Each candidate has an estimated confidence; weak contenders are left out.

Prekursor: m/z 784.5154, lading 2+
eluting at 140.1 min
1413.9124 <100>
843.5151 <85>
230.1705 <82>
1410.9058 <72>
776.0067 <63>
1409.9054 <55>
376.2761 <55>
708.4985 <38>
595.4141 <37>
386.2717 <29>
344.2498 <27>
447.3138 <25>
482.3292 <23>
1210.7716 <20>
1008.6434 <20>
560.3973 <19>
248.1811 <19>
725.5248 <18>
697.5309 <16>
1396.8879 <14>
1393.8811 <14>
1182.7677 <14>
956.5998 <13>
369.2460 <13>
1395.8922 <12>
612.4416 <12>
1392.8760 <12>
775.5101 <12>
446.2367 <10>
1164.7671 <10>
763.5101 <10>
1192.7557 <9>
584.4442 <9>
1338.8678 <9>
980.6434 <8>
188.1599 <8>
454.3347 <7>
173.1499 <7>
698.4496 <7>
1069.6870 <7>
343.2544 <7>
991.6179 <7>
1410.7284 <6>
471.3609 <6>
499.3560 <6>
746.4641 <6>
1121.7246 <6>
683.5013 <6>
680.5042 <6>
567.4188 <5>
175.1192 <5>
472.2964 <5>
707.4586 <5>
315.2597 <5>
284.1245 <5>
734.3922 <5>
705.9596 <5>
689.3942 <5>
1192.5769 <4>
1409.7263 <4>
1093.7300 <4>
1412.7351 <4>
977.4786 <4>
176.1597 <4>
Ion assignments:
230.1705	whole tag
284.1245	int PGE
376.2761	y1
386.2717	b1
447.3138	y2
471.3609	a2
482.3292	b2-17
499.3560	b2
560.3973	y3
584.4442	a3
595.4141	b3-17
612.4416	b3
697.5309	a4
708.4985	b4-17
725.5248	b4
746.4641	y5
775.5101	precursor-18^2
776.0067	precursor-17^2
843.5151	y6
956.5998	y7
980.6434	a7
991.6179	b7-17
1008.6434	b7
1069.6870	y8
1093.7300	a8
1121.7246	b8
1164.7671	y9-18
1182.7677	y9
1192.7557	b9
Proposed sequence: [+229.1629]-RLLLPGELAK[+229.1629] [confident]
Mods: a TMT 6/10/11-plex tag on the N-terminus and a TMT 6/10/11-plex tag on K10 | Elemental formula: C67[13C]8H132N16[15N]2O17 | Calculated monoisotopic mass: 1567.0227 Da | Matched intensity: 56% | Specificity: one end was not made by the enzyme | Stretches of unproven order: G6-E7

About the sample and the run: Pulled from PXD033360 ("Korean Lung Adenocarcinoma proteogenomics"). The sample material stems from Homo sapiens. Recorded for this sample: material: lung tissue; clinical group: never-smoker lung adenocarcinoma without EGFR or ALK alteration; extract: tryptic peptides, high-pH reversed-phase fraction, global proteome; fraction: 1. Digestion protease: trypsin. The mass spectrometer used was Q Exactive, with HCD as the fragmentation method.